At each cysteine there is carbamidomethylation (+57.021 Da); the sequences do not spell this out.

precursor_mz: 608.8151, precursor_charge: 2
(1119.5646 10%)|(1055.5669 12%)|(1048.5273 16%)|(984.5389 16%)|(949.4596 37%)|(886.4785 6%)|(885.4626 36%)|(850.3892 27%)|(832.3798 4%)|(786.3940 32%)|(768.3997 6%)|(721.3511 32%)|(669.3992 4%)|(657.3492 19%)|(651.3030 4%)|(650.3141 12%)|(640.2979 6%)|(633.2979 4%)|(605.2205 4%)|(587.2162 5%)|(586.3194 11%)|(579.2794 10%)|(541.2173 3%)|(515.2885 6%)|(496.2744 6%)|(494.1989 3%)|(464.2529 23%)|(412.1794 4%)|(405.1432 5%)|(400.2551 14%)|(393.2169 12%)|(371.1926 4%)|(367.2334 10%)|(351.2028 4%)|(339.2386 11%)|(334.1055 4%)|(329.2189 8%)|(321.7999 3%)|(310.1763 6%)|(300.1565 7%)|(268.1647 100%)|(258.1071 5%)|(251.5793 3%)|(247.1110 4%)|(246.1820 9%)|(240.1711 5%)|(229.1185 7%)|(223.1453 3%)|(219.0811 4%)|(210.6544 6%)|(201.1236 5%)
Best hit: PAVVEAADAM[Oxidation]VK
Reliability: 99%
Lower-ranked matches: none
Molecular formula: C52H89N13O18S
Theoretical neutral mass: 1215.6169 Da
Cleavage: one end was not made by the enzyme
Explained peaks: internal-VE-CO (201.1236), internal-AM[Oxidation] (219.0811), internal-VE (229.1185), a3 (240.1711), y2 (246.1820), internal-M[Oxidation]V (247.1110), internal-AAD (258.1071), b3 (268.1647), internal-VEA (300.1565), y3-CH4SO (329.2189), internal-DAM[Oxidation] (334.1055), a4 (339.2386), b4 (367.2334), internal-VEAA (371.1926), y3 (393.2169), y4-CH4SO (400.2551), internal-ADAM[Oxidation] (405.1432), y4 (464.2529), b5 (496.2744), y5 (579.2794), y6-CH4SO (586.3194), y6-NH3 (633.2979), y6 (650.3141), y7-CH4SO (657.3492), y7 (721.3511), y8-CH4SO (786.3940), y8-H2O (832.3798), y8 (850.3892), y9-CH4SO (885.4626), y9 (949.4596), y10 (1048.5273), y11-CH4SO (1055.5669), y11 (1119.5646)

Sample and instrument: The study's record names Synechococcus sp. and Picosynechococcus sp. PCC 7002. Experimental condition: strain: PCC 7002; material: cells; medium: A+ medium, 37 °C, continuous light; treatment: biotin-phenol 2.5 mM 30 min then H2O2 10 mM 1 min (APEX2 labelling); extract: streptavidin enrichment of biotinylated proteins, on-bead trypsin digest. Proteolysis: trypsin. Measurements were performed with Q Exactive HF-X as the instrument. Where isotope peaks gave a fragment's charge, it was converted to its singly charged m/z.